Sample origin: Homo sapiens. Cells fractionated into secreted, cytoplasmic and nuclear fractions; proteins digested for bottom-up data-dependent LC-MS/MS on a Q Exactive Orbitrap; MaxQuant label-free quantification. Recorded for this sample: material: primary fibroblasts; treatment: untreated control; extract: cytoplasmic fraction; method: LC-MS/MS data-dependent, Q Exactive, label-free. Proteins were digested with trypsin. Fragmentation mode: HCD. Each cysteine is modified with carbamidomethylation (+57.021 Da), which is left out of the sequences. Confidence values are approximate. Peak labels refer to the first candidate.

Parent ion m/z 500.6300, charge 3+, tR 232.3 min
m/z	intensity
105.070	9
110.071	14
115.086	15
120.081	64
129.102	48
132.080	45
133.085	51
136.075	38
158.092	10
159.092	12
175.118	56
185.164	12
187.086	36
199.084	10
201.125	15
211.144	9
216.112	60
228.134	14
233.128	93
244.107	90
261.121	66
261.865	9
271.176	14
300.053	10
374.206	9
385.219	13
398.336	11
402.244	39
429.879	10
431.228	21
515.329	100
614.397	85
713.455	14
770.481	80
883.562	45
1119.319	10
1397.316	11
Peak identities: 175.118 is y1 +R, 402.244 is y3 +NL, 515.329 is y4 +L, 614.397 is y5 +V, 713.455 is y6 +V, 770.481 is y7 +G, 883.562 is y8 +L, 244.107 is b2 +GW, 158.092 is y1-NH3, 271.176 is y2-NH3, 385.219 is y3-NH3, 216.112 is a2, 211.144 is int LP, 228.134 is int LN, 233.128 is int PY-CO, 261.121 is int PY, 374.206 is int LPY, 431.228 is int PYLG, 136.075 is Y immonium, 159.092 is W immonium
Peptide: GWLPYLGVVLNLR
Chance of being right: 99%
Next best: none
Matched intensity: 70% | Bonds covered: 8 of 12 | Protein: Cytochrome P450 7B1 (CYP7B1, O75881) | Protein positions: 51-63 | Protein's organism: Homo sapiens